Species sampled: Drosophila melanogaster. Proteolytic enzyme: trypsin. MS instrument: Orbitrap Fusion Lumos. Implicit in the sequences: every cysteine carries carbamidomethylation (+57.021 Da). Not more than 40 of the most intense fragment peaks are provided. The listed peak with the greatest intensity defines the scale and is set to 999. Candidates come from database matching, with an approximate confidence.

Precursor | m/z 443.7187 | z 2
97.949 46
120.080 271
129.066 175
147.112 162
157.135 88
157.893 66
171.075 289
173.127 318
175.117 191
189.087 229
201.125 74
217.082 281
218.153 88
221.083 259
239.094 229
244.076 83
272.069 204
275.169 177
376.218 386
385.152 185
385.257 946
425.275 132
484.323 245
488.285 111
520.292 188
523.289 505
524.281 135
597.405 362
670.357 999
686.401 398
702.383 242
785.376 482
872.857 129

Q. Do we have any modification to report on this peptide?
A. No reportable modification.

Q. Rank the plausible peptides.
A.
1) TDFFTGAK (prob. 0.99)

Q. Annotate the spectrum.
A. 120.080: Imm-F; 129.066: internal GA; 147.112: y1; 189.087: a2; 201.125: y2-NH3; 217.082: b2; 218.153: y2; 275.169: y3; 376.218: y4; 523.289: y5; 670.357: y6; 785.376: y7

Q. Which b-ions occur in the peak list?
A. b2.